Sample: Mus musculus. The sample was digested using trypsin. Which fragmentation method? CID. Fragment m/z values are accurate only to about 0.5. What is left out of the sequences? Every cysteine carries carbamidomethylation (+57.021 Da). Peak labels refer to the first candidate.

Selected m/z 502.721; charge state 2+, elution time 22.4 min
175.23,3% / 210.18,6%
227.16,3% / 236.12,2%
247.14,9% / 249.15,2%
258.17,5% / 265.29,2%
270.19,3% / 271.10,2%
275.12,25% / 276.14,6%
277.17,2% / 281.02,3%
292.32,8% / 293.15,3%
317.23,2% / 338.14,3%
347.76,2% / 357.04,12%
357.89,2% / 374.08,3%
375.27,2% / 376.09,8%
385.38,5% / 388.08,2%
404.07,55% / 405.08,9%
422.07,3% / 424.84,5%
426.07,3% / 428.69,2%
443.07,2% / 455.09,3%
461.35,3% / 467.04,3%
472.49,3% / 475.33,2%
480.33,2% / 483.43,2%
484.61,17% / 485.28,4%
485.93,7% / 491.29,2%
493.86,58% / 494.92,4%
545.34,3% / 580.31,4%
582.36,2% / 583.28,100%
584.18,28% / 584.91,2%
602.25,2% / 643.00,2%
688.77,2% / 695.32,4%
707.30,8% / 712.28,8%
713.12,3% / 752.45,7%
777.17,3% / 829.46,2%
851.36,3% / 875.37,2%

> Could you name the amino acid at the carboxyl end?
Lysine (K).

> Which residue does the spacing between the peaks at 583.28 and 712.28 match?
A residue mass of 129.04, that of glutamate (E), matches the observed gap of 129.00.

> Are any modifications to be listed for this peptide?
Yes. To be listed: oxidation on M6 and a heavy SILAC label on K8.

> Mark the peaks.
- 210.18: y2 +GK(+6.02)
- 357.04: y3 +M(+15.99)
- 583.28: y5 +PE
- 292.32: y5^2
- 712.28: y6 +E
- 422.07: b3 +EYE
- 695.32: y6-NH3
- 275.12: b2-H2O
- 404.07: b3-H2O
- 777.17: b6-H2O
- 493.86: prec-H2O^2
- 357.89: y3 13C
- 405.08: b3-H2O 13C
- 584.18: y5 13C
- 713.12: y6 13C

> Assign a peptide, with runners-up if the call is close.
EYEPEM(+15.99)GK(+6.02)
ID confidence: 95%

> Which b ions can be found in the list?
b3.

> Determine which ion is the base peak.
m/z 583.28 is due to y5, that is, the last 5 residues (PEMGK), charge 1+.

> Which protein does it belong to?
Sarcoplasmic/endoplasmic reticulum calcium ATPase 1 (Atp2a1, Q8R429), residues 121 to 128; number of other genes with the same peptide: 2.